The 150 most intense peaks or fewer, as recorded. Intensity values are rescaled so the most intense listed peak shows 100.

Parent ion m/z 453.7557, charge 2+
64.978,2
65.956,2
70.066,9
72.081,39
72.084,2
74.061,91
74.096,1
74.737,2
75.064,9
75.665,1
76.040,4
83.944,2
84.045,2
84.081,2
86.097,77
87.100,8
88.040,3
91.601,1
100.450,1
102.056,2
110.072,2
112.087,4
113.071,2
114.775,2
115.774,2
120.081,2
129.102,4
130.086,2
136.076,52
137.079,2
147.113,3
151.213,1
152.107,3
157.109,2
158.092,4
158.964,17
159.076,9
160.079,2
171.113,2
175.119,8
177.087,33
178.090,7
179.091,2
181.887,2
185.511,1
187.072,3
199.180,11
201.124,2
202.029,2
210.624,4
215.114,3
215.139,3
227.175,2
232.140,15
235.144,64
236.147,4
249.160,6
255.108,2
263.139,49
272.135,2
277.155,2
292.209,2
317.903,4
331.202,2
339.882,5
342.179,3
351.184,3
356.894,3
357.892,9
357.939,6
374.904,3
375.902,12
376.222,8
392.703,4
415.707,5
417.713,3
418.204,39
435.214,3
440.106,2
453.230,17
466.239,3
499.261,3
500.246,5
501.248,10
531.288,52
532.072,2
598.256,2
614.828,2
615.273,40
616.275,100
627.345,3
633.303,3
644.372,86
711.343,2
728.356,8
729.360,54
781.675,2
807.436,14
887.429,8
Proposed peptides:
1. VYLIGEGR - 0.99
Modifications: none
Error: -0.2 ppm
Explained intensity: 51%
Cleavages seen: 6 of 7
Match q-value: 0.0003
Protein match: Adenosylhomocysteinase (ahcY1, A0A060HIF9)
Species: Nitrososphaera viennensis
Observed mass: 905.497 Da
Order taken from the database: G5-E6
Peak identities:
m/z 175.119: y1
m/z 232.140: y2
m/z 418.204: y4
m/z 531.288: y5
m/z 644.372: y6
m/z 807.436: y7
m/z 263.139: b2
m/z 376.222: b3
m/z 157.109: y1-18
m/z 158.092: y1-17
m/z 215.114: y2-17
m/z 627.345: y6-17
m/z 235.144: a2
m/z 159.076: int. GE-28
m/z 171.113: int. IG
m/z 187.072: int. GE
m/z 199.180: int. LI-28
m/z 227.175: int. LI
m/z 249.160: int. YL-28
m/z 277.155: int. YL
m/z 72.081: imm. V
m/z 84.045: imm. E-18
m/z 86.097: imm. L/I
m/z 102.056: imm. E
m/z 112.087: imm. R-17
m/z 136.076: imm. Y
m/z 87.100: imm. L/I+i
m/z 137.079: imm. Y+i
m/z 160.079: int. GE-28+i
m/z 236.147: a2+i

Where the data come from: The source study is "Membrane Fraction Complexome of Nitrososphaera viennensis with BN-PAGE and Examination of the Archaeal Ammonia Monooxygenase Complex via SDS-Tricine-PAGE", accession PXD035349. Source organism: Nitrososphaera viennensis EN76. Membrane fractions were isolated by ultracentrifugation, solubilised with DDM and separated by 3-12% BN-PAGE or 15% SDS-Tricine-PAGE. Gel bands were reduced, alkylated and digested with trypsin, chymotrypsin or GluC, then desalted on C18 StageTips. Analysis by nanoLC-MS/MS on a Q Exactive HF-X with HCD. The sample: strain: EN76; material: membrane fraction; medium: freshwater medium with ammonium chloride and pyruvate; setting: continuous bioreactor culture; extract: n-dodecyl-beta-D-maltoside solubilised membrane proteins, gel bands. Proteins were cut into peptides with trypsin. Where isotope peaks gave a fragment's charge, it was converted to its singly charged m/z.